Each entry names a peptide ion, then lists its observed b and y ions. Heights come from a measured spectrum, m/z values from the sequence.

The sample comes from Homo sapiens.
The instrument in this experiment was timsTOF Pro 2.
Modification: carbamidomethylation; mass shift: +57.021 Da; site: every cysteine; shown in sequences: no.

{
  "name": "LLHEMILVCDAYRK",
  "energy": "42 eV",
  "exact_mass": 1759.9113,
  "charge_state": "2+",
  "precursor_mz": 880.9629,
  "moz": [364.234,466.277,493.277,537.314,624.317,652.341,737.401,812.372,850.486,911.440,949.554,1024.524,1137.609,1224.612,1268.649,1397.692,1534.750],
  "RelativeIntensity": [53,64,23,43,100,20,52,65,43,9,39,82,44,10,61,33,32],
  "ion": ["b3+","y3+","b4+","y4+","b5+","y5+","b6+","y6+","b7+","y7+","b8+","y8+","y9+","b10+","y10+","y11+","y12+"]
}

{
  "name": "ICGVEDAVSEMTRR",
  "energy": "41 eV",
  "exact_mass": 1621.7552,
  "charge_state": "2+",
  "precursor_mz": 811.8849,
  "moz": [331.143,430.212,563.308,674.281,745.319,931.419,1064.515,1193.558,1292.626,1349.648],
  "RelativeIntensity": [69,85,100,26,31,51,54,59,59,72],
  "ion": ["b3+","b4+","y4+","b6+","b7+","b9+","y9+","y10+","y11+","y12+"]
}

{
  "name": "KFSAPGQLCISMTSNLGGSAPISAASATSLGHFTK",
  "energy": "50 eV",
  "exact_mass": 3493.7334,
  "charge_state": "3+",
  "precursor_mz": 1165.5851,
  "moz": [434.240,532.288,589.309,639.328,702.393,716.373,744.396,789.425,868.429,961.510,1048.542,1102.571,1119.579,1190.616,1277.648,1333.649,1453.723,1487.785,1531.258],
  "RelativeIntensity": [34,61,15,16,84,39,88,64,70,63,100,81,58,40,36,36,37,31,98],
  "ion": ["b4+","y4+","y5+","y13++","y6+","b7+","y15++","y7+","b16++","y9+","y10+","b10+","y11+","y12+","y13+","y27++","b30++","y15+","y31++"]
}

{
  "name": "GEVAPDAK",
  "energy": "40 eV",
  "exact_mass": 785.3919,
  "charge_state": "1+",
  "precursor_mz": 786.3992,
  "moz": [286.140,333.177,357.177,430.230,454.230,501.267,600.335,640.294],
  "RelativeIntensity": [62,25,23,100,36,37,61,22],
  "ion": ["b3+","y3+","b4+","y4+","b5+","y5+","y6+","b7+"]
}

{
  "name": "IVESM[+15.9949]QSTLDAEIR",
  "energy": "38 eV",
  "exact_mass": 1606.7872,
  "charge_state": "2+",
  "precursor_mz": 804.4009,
  "moz": [288.203,342.202,417.246,429.234,488.283,576.270,603.310,704.328,716.394,791.360,817.441,904.473,1032.532,1179.567,1191.556,1266.599,1395.642],
  "RelativeIntensity": [25,72,44,89,100,11,22,42,21,24,40,20,51,21,39,52,22],
  "ion": ["y2+","b3+","y3+","b4+","y4+","b5+","y5+","b6+","y6+","b7+","y7+","y8+","y9+","y10+","b11+","y11+","y12+"]
}